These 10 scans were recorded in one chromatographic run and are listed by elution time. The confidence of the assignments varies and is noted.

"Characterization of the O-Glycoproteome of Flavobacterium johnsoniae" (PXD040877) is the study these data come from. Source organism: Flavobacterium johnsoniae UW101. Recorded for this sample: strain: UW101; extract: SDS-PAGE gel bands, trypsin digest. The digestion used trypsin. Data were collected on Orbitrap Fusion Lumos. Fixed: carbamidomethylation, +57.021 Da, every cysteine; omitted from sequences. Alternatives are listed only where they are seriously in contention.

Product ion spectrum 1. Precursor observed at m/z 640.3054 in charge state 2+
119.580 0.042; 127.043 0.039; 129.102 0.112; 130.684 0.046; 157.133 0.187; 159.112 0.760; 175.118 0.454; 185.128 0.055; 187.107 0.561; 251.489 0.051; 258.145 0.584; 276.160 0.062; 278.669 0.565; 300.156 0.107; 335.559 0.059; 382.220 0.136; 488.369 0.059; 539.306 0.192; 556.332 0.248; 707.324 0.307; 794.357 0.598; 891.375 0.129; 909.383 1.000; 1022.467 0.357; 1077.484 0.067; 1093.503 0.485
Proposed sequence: KEM(+15.99)DEELLEK
Confidence: low
Lower-ranked matches: none close
Labelled peaks: {"129.10": "y1-H2O", "258.15": "b2", "276.16": "y2", "891.38": "b7", "1022.47": "y8"}

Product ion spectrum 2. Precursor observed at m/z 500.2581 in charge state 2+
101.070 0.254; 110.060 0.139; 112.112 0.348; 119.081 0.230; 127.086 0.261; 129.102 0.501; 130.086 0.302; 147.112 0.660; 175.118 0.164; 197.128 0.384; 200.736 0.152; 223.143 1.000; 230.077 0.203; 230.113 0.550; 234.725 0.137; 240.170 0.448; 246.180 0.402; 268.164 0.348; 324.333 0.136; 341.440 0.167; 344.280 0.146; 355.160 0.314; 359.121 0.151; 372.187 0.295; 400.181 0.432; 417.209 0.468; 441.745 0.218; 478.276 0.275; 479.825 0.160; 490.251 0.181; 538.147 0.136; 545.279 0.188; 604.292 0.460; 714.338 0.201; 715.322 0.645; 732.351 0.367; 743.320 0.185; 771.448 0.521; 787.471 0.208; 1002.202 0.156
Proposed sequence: unknown

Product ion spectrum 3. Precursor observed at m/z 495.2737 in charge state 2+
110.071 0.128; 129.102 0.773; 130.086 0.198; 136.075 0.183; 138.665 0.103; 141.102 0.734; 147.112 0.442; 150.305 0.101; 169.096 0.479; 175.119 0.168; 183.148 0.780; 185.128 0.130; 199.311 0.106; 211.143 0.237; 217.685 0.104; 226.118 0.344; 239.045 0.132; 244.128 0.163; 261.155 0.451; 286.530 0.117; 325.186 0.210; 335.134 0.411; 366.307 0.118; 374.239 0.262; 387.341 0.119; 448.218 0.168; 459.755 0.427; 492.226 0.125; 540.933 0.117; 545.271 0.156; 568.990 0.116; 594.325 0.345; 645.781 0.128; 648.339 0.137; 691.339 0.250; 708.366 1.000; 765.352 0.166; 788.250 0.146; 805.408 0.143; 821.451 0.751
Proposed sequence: APINGYINK
Confidence: very high
Lower-ranked matches: none close
Calculated monoisotopic mass: 988.5342 Da | Backbone bonds with an ion: 7 of 8 | Protein's organism: Flavobacterium johnsoniae | Order not fixed by the main ion series: G5-Y6
Labelled peaks: {"129.10": "y1-H2O", "130.09": "y1-NH3", "136.08": "imm(Y)", "141.10": "a2", "147.11": "y1", "169.10": "b2", "183.15": "int PI-CO", "211.14": "int PI", "244.13": "y2-NH3", "261.16": "y2", "325.19": "int PIN", "335.13": "int NGY", "374.24": "y3", "448.22": "int INGY", "459.76": "y8++", "545.27": "int PINGY", "594.33": "y5", "691.34": "y6-NH3", "708.37": "y6", "821.45": "y7"}

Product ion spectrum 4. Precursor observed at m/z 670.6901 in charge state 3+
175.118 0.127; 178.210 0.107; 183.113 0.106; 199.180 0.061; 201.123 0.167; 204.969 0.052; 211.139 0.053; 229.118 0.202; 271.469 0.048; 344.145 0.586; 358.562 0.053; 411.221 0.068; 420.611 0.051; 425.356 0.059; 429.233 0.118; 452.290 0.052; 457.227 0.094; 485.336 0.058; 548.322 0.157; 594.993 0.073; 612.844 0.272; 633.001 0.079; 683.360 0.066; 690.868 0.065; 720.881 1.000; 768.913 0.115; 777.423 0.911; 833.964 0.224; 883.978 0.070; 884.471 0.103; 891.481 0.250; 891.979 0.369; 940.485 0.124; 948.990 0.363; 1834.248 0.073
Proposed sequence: none found

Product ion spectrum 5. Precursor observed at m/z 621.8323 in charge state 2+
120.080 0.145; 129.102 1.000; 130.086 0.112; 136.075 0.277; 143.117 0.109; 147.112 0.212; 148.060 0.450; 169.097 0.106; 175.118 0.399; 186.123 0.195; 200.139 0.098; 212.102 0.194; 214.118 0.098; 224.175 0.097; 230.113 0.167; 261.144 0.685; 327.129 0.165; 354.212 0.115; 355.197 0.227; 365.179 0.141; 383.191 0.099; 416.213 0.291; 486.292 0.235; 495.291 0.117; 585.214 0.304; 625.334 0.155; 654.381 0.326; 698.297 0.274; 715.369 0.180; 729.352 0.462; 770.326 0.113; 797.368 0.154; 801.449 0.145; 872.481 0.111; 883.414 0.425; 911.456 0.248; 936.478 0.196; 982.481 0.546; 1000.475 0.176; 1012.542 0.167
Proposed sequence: none found

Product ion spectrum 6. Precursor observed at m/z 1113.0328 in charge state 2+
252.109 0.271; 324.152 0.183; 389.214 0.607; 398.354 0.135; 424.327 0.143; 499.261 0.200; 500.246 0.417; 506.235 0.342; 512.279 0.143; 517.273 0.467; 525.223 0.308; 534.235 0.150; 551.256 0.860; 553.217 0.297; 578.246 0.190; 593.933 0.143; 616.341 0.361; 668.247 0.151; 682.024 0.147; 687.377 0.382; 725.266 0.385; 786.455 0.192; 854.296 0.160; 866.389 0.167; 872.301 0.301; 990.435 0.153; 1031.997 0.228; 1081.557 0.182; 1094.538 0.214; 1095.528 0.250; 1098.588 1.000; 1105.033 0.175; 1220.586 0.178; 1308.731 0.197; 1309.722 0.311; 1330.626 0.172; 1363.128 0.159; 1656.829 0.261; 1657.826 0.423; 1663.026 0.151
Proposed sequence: no reliable match

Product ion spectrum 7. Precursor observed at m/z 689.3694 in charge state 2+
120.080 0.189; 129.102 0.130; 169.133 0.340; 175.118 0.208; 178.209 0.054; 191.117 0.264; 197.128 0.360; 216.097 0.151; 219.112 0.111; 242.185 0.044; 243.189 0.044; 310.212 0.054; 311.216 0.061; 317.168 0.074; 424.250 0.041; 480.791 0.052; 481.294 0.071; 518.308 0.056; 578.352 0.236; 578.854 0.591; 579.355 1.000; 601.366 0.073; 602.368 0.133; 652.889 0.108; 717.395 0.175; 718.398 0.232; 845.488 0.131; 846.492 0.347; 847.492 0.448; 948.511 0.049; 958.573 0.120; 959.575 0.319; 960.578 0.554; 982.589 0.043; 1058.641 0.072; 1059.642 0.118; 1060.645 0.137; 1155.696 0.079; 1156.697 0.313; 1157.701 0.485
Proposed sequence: none found

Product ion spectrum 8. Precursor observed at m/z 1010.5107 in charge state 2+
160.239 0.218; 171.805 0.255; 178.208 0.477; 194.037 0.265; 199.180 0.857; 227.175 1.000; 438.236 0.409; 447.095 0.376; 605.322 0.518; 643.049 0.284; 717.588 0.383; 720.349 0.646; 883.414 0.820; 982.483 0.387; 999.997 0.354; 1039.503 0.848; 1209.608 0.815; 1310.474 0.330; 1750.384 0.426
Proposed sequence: unassigned

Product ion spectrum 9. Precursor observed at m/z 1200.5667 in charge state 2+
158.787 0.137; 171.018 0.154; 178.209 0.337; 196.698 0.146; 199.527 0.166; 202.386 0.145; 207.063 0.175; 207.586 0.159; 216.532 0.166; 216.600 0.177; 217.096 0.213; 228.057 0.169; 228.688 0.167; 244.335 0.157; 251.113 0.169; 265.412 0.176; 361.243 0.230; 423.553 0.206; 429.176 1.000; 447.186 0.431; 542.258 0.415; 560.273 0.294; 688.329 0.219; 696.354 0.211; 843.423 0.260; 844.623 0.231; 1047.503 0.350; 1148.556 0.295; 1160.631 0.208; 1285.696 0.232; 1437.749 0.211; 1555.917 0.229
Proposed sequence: none found

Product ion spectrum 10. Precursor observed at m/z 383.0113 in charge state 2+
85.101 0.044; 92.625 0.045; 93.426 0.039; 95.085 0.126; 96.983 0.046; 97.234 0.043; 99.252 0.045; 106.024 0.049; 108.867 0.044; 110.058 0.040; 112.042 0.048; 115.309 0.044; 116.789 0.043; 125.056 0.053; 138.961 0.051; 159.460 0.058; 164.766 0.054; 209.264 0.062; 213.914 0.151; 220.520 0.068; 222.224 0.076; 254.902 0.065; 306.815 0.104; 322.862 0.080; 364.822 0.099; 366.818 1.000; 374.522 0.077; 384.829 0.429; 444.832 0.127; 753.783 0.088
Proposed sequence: unidentified